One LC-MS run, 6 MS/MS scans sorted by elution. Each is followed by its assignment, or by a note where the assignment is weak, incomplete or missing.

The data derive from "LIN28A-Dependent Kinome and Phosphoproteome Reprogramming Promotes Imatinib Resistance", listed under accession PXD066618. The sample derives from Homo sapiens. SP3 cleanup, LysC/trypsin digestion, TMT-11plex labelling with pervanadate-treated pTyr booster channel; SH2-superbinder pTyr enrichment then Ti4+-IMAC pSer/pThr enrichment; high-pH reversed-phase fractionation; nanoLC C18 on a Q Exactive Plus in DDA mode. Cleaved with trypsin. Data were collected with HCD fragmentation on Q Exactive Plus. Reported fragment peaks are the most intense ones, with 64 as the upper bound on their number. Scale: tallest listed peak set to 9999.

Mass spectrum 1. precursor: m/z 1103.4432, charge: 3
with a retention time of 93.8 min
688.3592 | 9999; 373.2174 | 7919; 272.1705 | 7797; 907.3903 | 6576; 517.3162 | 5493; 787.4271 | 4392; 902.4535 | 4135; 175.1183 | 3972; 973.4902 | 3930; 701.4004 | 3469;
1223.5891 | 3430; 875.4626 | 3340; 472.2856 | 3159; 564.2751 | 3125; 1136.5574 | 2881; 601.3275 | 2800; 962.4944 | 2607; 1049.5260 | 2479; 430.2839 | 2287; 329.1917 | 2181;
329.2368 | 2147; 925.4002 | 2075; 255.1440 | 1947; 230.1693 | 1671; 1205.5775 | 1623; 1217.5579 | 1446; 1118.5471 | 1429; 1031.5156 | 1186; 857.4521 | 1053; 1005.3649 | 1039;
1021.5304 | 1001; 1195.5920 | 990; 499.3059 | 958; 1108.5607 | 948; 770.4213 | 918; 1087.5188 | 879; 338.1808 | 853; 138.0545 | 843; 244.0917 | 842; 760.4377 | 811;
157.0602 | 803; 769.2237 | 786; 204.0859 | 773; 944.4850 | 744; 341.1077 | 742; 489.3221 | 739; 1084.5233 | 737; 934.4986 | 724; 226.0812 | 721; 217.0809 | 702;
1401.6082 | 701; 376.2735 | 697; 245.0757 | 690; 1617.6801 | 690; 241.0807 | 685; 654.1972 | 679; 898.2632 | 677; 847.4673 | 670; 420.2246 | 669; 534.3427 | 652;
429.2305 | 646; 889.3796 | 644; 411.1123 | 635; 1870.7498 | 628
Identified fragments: y6 = 688.3592, y3 = 373.2174, y2 = 272.1705, b3 = 517.3162, y7 = 787.4271, y8 = 902.4535, y1 = 175.1183, y9 = 973.4902, b5 = 701.4004, b11 = 1223.5891, b7 = 875.4626, y4 = 472.2856, b10 = 1136.5574, y5 = 601.3275, b8 = 962.4944, b9 = 1049.5260, b2 = 430.2839, b1 = 329.2368, y2-NH3 = 255.1440, intact tag = 230.1693, b11-H2O = 1205.5775, y11 = 1217.5579, b10-H2O = 1118.5471, b9-H2O = 1031.5156, b7-H2O = 857.4521, a9 = 1021.5304, a11 = 1195.5920, b3-H2O = 499.3059, a10 = 1108.5607, b6-H2O = 770.4213, b8-H2O = 944.4850, a3 = 489.3221, y10-H2O = 1084.5233, a8 = 934.4986, int. SE = 217.0809, y13-H3PO4 = 1401.6082, int. DE = 245.0757, y15-H3PO4 = 1617.6801, a7 = 847.4673
Proposed peptide: [TMT6plex]-VTSPSSSSSSSSS[Phospho]DSES[Phospho]DDEADVSEVTPR at M+1
Confidence: 0.55
Lower-ranked matches: [TMT6plex]-VTSPSSSSSSSS[Phospho]SDSES[Phospho]DDEADVSEVTPR at M+1, 0.20; [TMT6plex]-VTSPSSSSSSSSS[Phospho]DS[Phospho]ESDDEADVSEVTPR at M+1, 0.10; [TMT6plex]-VTSPSSSSSSSSSDS[Phospho]ES[Phospho]DDEADVSEVTPR at M+1, 0.05
The fragments leave the site open.
Measured neutral mass: 3307.308 Da (M+1 peak)

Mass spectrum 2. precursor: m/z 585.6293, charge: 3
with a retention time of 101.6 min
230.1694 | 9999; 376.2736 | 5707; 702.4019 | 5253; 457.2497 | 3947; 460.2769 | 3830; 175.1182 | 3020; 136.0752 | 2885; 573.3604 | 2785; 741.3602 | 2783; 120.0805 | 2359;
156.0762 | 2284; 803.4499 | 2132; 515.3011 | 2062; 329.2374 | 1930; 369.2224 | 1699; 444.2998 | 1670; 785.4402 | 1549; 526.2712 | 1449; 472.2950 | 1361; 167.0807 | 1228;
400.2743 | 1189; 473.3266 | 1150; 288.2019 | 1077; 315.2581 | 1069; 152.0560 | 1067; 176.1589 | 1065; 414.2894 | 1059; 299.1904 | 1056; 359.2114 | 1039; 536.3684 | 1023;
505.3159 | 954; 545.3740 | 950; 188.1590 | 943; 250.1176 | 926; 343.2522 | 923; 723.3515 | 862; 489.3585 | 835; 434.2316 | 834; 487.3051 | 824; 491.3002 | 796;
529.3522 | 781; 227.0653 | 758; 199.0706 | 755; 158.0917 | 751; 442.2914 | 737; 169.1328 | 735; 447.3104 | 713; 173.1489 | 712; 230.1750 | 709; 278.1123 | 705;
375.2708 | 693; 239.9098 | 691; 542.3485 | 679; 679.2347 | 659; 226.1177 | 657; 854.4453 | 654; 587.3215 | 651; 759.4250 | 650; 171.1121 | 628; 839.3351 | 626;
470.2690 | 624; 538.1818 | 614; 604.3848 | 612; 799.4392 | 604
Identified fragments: intact tag = 230.1694, b4 = 702.4019, y4 = 457.2497, b2 = 460.2769, y1 = 175.1182, b3 = 573.3604, y7-H3PO4 = 741.3602, b5 = 803.4499, b1 = 329.2374, b5-H2O = 785.4402, y5-H3PO4 = 526.2712, y1-NH3 = 158.0917, y8-H3PO4 = 854.4453, y7 = 839.3351
Proposed peptide: [TMT6plex]-VMLETLSQS[Phospho]PQGR
Confidence: 0.98
Lower-ranked matches: nothing close
Modifications: a TMT 6/10/11-plex tag on the N-terminus and phosphorylation on S9
Calculated mass: 1753.8637 Da
Matched intensity: 42%
Measured neutral mass: 1753.866 Da
Stretches of unproven order: S7-S9, P10-G12

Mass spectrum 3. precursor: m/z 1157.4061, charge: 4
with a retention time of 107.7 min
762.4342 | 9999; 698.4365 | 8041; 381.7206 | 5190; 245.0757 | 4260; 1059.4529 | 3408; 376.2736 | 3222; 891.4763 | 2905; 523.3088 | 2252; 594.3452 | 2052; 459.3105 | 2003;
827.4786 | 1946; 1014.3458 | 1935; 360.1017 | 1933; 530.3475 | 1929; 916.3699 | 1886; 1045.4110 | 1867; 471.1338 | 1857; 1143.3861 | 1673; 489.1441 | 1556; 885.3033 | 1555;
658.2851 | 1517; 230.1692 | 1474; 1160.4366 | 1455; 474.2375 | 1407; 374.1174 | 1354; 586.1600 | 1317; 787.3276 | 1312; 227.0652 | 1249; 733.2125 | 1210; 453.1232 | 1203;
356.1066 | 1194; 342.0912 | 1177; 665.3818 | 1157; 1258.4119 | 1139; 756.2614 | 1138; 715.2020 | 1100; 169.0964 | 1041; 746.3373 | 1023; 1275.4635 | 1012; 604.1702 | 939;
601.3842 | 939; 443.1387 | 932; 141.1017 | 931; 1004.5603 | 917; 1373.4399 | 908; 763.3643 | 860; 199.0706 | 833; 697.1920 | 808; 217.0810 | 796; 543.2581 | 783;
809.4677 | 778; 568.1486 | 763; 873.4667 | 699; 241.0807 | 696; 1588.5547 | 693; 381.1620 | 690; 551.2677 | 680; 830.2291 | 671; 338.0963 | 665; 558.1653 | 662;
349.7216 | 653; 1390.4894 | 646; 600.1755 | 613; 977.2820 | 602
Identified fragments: y5 = 762.4342, y5-CH4SO = 698.4365, y5++ = 381.7206, int. DE = 245.0757, y1 = 376.2736, y6 = 891.4763, y2 = 523.3088, y3 = 594.3452, y2-CH4SO = 459.3105, y6-CH4SO = 827.4786, b6 = 1014.3458, int. EDD = 360.1017, y3-CH4SO = 530.3475, b6-H3PO4 = 916.3699, b7-H3PO4 = 1045.4110, b7 = 1143.3861, int. EEDD = 489.1441, b5 = 885.3033, b4-H3PO4 = 658.2851, intact tag = 230.1692, b8-H3PO4 = 1160.4366, b2 = 474.2375, int. DEE = 374.1174, b5-H3PO4 = 787.3276, int. DE-H2O = 227.0652, int. DEE-H2O = 356.1066, int. EDD-H2O = 342.0912, y4 = 665.3818, b8 = 1258.4119, b4 = 756.2614, int. PA = 169.0964, b9-H3PO4 = 1275.4635, y4-CH4SO = 601.3842, int. PA-CO = 141.1017, y7 = 1004.5603, b9 = 1373.4399, int. DE-CO = 217.0810, b3-H3PO4 = 543.2581, y6-H2O = 873.4667, y5-CH4SO++ = 349.7216, b10-H3PO4 = 1390.4894
Proposed peptide: [TMT6plex]-EDS[Phospho]DEEEDDDS[Phospho]EEDEEDDEDEDEDEDEIEPAAM[Oxidation]K[TMT6plex] at M+1
Confidence: 0.90
Lower-ranked matches: nothing close
Modifications: a TMT 6/10/11-plex tag on the N-terminus, phosphorylation on S3, phosphorylation on S11, oxidation on M33 and a TMT 6/10/11-plex tag on K34
Calculated mass: 4624.5942 Da
Matched intensity: 78%
Measured neutral mass: 4625.595 Da (M+1 peak)
Stretches of unproven order: E1-D2, S3-D4, D10-E27

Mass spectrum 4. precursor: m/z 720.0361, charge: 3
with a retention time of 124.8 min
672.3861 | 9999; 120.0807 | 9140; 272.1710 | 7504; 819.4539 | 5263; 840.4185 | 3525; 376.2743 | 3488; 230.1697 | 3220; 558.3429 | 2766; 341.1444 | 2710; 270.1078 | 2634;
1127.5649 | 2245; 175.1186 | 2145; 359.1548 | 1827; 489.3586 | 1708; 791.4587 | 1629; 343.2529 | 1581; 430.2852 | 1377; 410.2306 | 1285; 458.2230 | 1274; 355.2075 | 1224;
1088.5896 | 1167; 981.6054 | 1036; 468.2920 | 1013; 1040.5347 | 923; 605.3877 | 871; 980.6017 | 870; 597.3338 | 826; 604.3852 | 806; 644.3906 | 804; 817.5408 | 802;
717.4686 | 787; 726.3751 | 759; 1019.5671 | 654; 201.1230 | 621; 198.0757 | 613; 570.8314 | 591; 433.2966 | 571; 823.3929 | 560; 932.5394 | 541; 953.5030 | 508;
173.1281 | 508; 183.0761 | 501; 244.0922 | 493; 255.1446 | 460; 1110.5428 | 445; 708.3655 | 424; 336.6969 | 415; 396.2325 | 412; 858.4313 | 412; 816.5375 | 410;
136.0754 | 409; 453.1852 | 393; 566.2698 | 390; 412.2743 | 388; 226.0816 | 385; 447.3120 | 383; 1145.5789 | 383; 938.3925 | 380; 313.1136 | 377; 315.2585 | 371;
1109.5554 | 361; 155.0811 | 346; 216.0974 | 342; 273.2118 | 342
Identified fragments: b4 = 672.3861, immonium F = 120.0807, y2 = 272.1710, b5 = 819.4539, y7-H3PO4 = 840.4185, intact tag = 230.1697, b3 = 558.3429, y10-H3PO4 = 1127.5649, y1 = 175.1186, a5 = 791.4587, b1 = 343.2529, b2 = 430.2852, y3-H3PO4 = 355.2075, b8-H2O = 1088.5896, y4-H3PO4 = 468.2920, y9-H3PO4 = 1040.5347, y5-H3PO4 = 597.3338, a4 = 644.3906, y6-H3PO4 = 726.3751, b7 = 1019.5671, int. LS = 201.1230, b6 = 932.5394, y8-H3PO4 = 953.5030, int. LS-CO = 173.1281, int. NE = 244.0922, y2-NH3 = 255.1446, y3 = 453.1852, y4 = 566.2698, b2-H2O = 412.2743, int. NE-H2O = 226.0816, y7 = 938.3925, a1 = 315.2585, int. SQ = 216.0974
Proposed peptide: [TMT6plex]-ISQNFLSSINEEIT[Phospho]PR at M+1
Confidence: 0.99
Lower-ranked matches: nothing close
Modifications: a TMT 6/10/11-plex tag on the N-terminus and phosphorylation on T14
Calculated mass: 2156.0718 Da
Matched intensity: 69%
Measured neutral mass: 2157.086 Da (M+1 peak)
Stretches of unproven order: S8-I9, N10-E12

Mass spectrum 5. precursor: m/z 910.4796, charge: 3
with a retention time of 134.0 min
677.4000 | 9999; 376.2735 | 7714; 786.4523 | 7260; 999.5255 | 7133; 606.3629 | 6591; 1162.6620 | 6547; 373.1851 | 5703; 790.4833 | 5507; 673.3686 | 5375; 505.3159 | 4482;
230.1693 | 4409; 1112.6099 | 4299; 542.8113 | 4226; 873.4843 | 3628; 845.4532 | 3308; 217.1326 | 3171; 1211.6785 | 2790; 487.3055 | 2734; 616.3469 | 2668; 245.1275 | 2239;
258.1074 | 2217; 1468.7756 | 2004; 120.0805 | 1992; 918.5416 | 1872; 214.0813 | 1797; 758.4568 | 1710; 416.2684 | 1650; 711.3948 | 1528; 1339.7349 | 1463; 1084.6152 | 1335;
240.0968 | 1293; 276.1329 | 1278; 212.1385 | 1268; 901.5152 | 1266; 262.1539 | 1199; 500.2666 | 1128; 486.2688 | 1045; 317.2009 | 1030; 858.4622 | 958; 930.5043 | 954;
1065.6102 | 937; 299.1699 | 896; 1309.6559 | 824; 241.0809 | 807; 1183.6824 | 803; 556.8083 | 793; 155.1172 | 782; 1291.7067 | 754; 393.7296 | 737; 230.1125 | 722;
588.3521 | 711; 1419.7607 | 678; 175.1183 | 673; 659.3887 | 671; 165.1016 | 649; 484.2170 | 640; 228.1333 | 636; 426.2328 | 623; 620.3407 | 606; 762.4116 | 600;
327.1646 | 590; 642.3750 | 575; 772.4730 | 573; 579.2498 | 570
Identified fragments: y4 = 677.4000, y1 = 376.2735, b6 = 786.4523, b9-H3PO4 = 999.5255, y3 = 606.3629, y8 = 1162.6620, int. PFQ = 373.1851, y5 = 790.4833, b5 = 673.3686, y2 = 505.3159, intact tag = 230.1693, b10-H3PO4 = 1112.6099, b7 = 873.4843, int. PF-CO = 217.1326, b11-H3PO4 = 1211.6785, b3 = 487.3055, b4 = 616.3469, int. PF = 245.1275, int. QE = 258.1074, b13-H3PO4 = 1468.7756, immonium F = 120.0805, y6 = 918.5416, a6 = 758.4568, b2 = 416.2684, b12-H3PO4 = 1339.7349, int. QE-H2O = 240.0968, int. FQ = 276.1329, y6-NH3 = 901.5152, int. PFQL = 486.2688, b1 = 317.2009, b8 = 930.5043, y7 = 1065.6102, b11 = 1309.6559, y9 = 1291.7067, int. QE-CO = 230.1125, y3-H2O = 588.3521, y10 = 1419.7607, y4-H2O = 659.3887, int. VQ = 228.1333, y5-H2O = 772.4730
Proposed peptide: [TMT6plex]-SVAEGLSGS[Phospho]LVQEPFQLATEK[TMT6plex] at M+1
Confidence: 0.99
Lower-ranked matches: nothing close
Modifications: a TMT 6/10/11-plex tag on the N-terminus, phosphorylation on S9 and a TMT 6/10/11-plex tag on K21
Calculated mass: 2727.4138 Da
Matched intensity: 81%
Measured neutral mass: 2728.417 Da (M+1 peak)
Stretches of unproven order: S9-V11

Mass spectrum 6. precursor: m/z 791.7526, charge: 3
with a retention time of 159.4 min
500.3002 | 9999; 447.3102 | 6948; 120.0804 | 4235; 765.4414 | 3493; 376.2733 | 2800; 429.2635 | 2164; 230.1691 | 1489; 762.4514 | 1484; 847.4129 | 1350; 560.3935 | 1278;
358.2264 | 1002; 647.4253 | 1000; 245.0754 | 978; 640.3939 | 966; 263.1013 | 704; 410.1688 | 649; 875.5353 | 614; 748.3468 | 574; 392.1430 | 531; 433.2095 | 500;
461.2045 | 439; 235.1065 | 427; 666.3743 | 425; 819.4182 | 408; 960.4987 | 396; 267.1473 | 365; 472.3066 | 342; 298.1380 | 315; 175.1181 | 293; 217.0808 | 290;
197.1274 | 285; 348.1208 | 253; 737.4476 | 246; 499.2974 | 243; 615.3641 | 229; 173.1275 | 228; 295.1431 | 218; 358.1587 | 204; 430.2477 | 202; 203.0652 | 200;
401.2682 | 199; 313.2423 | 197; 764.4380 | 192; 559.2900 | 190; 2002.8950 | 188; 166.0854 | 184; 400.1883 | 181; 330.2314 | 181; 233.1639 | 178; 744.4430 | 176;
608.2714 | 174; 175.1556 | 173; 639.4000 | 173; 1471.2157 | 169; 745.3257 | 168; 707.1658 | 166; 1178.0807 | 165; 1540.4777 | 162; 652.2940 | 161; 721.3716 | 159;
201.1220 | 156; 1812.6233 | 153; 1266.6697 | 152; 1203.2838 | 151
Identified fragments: b3 = 500.3002, y2 = 447.3102, immonium F = 120.0804, y1 = 376.2733, b2 = 429.2635, intact tag = 230.1691, y5 = 762.4514, b6 = 847.4129, y3 = 560.3935, b1 = 358.2264, y4 = 647.4253, int. DE = 245.0754, int. FD = 263.1013, int. FFD = 410.1688, y6 = 875.5353, b5 = 748.3468, int. FDE = 392.1430, int. PC[Trioxidation]VL = 461.2045, int. FD-CO = 235.1065, a6 = 819.4182, b7 = 960.4987, int. FF-CO = 267.1473, a3 = 472.3066, int. DE-CO = 217.0808, int. PC[Trioxidation]V = 348.1208, int. SI-CO = 173.1275, int. FF = 295.1431, int. DEL = 358.1587, int. DS = 203.0652, a2 = 401.2682, a1 = 330.2314, y5-H2O = 744.4430, int. PC[Trioxidation]VLF = 608.2714, int. SI = 201.1220, y9 = 1266.6697
Proposed peptide: [TMT6plex]-QAAPC[Trioxidation]VLFFDELDSIAK[TMT6plex]
Confidence: 0.90
Lower-ranked matches: nothing close
Modifications: a TMT 6/10/11-plex tag on the N-terminus, trioxidation on C5 and a TMT 6/10/11-plex tag on K17
Calculated mass: 2372.2339 Da
Matched intensity: 81%
Measured neutral mass: 2372.236 Da
Stretches of unproven order: P4-C5, F9-E11